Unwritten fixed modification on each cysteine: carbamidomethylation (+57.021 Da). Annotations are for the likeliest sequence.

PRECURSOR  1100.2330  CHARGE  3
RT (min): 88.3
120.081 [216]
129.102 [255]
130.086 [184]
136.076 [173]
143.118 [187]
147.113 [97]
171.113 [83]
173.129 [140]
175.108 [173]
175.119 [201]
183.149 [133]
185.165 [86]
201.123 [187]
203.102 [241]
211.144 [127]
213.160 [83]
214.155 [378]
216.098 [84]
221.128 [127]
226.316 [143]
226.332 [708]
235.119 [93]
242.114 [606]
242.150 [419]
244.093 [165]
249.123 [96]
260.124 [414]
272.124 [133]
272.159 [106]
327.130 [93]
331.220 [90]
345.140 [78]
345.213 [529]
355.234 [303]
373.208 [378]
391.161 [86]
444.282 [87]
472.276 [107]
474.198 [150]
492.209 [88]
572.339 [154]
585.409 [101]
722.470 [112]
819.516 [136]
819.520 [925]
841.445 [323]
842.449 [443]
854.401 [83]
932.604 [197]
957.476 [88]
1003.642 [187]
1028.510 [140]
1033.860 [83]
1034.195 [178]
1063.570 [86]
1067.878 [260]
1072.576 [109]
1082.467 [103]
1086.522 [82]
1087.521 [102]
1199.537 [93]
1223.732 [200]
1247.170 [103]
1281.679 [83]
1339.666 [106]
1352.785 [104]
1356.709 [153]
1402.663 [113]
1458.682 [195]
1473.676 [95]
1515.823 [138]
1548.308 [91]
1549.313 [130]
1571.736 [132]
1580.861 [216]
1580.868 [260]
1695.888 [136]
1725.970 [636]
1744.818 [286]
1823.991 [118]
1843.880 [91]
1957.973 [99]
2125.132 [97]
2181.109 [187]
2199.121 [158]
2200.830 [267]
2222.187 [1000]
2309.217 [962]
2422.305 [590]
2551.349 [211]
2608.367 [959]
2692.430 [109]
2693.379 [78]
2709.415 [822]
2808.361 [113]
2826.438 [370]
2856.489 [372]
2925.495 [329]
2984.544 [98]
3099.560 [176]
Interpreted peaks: 175.119 (y_1 +R) | 331.220 (y_2 +R) | 1580.868 (y_14) | 1695.888 (y_15 +D) | 1823.991 (y_16 +K) | 2125.132 (y_19 +GMI) | 2222.187 (y_20 +P) | 2309.217 (y_21 +S) | 2422.305 (y_22 +I) | 2551.349 (y_23 +E) | 2608.367 (y_24 +G) | 2709.415 (y_25 +T) | 2856.489 (y_26 +F) | 2984.544 (y_28 +GA) | 201.123 (b_2 +VT) | 1458.682 (b_15-NH3) | 173.129 (a_2) | 242.114 (int. SPG) | 242.150 (int. LGA) | 120.081 (immonium F)
Call: VTNGAFTGEISPGMIKDLGATWVVLGHSERR (confidence 0.99)
Elemental formula: C145H232N42O44S
Calculated monoisotopic mass: 3297.6928 Da
Precursor error: -4.7 ppm
Backbone bonds with an ion: 15 of 30
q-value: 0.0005
Precursor neutral mass: 3297.677 Da
Residues whose order the peaks leave open: V1-T2, G4-A5, G13-I15, L18-E29

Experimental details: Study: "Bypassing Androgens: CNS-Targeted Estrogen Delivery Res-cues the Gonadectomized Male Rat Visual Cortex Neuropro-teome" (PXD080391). The sample originates from Rattus norvegicus. The sample: strain: Brown Norway; material: visual cortex; treatment: orchiectomy. Cleaved with trypsin. The data come from Orbitrap Exploris 480.